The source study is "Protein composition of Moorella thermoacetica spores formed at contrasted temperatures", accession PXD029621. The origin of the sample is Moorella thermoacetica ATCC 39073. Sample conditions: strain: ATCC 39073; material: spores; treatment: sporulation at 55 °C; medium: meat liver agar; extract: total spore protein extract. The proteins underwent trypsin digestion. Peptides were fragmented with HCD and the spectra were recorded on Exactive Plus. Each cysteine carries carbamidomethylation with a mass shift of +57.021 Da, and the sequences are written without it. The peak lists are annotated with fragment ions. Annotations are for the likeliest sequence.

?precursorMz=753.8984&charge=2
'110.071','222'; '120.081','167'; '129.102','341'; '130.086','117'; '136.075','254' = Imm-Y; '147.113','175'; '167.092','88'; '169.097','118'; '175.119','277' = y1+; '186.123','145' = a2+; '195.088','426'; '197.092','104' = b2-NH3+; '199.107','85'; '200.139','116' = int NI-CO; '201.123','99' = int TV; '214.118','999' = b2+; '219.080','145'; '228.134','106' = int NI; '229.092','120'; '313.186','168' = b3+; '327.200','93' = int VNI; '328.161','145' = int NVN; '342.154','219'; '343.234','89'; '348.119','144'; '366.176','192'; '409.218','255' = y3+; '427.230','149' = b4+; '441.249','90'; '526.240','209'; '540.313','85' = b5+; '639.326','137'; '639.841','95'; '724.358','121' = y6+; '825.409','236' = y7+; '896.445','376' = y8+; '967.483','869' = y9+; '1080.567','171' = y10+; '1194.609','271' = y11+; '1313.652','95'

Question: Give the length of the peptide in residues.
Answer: Its length is 14 residues.

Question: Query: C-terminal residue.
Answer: Arginine [R].

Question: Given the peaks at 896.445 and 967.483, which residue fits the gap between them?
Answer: The interval measures 71.038 and matches alanine (A), residue mass 71.037.

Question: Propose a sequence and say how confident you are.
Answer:
1. VNVNIAATTVDAYR (very high)